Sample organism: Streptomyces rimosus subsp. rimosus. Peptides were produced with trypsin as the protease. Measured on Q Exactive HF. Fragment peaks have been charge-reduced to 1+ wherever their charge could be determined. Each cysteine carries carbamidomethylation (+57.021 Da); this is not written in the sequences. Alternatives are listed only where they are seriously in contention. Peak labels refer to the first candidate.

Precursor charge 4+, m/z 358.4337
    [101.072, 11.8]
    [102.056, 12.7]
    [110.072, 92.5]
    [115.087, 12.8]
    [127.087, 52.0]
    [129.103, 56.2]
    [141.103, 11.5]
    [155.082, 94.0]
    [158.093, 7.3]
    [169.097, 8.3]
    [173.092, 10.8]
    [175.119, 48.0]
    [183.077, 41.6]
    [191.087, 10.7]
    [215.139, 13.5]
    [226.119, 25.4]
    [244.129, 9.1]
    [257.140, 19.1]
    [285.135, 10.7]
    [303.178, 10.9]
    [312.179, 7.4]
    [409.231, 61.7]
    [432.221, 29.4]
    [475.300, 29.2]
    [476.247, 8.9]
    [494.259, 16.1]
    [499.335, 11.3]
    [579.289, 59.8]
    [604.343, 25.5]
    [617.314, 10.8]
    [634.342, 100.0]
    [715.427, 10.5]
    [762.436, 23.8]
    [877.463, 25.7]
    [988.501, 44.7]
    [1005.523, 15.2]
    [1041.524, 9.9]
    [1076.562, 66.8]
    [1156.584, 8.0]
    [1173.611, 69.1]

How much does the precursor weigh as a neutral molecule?
1429.706 Da = 4 × (m/z − 1.00728).

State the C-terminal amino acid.
It is arginine (R).

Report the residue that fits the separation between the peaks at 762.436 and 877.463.
Difference 115.027, in line with aspartate (D) (residue mass 115.027).

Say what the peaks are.
175.119 [y1]; 312.179 [y2]; 409.231 [y3]; 634.342 [y5]; 762.436 [y6]; 877.463 [y7]; 1005.523 [y8]; 1076.562 [y9]; 1173.611 [y10]; 158.093 [y1-17]; 617.314 [y5-17]; 988.501 [y8-17]; 494.259 [y8-18^2]; 1156.584 [y10-17]; 183.077 [b2-18]; 102.056 [a1]; 173.092 [a2]; 127.087 [int GP-28]; 141.103 [int PA-28]; 155.082 [int GP]; 169.097 [int PA]; 226.119 [int PQ]; 244.129 [int DK]; 101.072 [imm. Q]; 110.072 [imm. H]

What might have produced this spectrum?
EAGPAQDKPQPHR
Chance of being right: 99%